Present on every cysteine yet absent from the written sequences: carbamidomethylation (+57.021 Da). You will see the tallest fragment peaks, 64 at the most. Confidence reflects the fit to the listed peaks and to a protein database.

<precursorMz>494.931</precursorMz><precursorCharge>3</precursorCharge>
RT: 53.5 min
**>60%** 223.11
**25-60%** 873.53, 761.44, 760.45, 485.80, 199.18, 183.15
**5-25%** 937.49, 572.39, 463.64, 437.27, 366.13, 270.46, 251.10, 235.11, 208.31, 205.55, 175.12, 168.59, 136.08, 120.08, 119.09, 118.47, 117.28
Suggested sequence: SYDFPIGMGIVKR, probability 99%
PTMs: none | Bonds covered: 7 of 12 | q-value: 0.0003 | Protein match: Solute carrier family 23 member 1 (SLC23A1, Q9UHI7) | Precursor neutral mass: 1481.771 Da | Residues the ladder does not order: S1-Y2, G7-M8, G9-K12
Explained peaks: a2 = 223.11; y7 = 760.45; y9++ = 485.80; y8 = 873.53; y1 = 175.12; Imm-Y = 136.08; Imm-F = 120.08; y5 = 572.39; b2 = 251.10; b3 = 366.13; y8++ = 437.27

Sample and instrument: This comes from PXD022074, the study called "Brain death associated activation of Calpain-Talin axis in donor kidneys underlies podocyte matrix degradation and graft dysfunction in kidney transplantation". Organism of origin: Homo sapiens. enzyme=trypsin. MS/MS acquired on Q Exactive HF.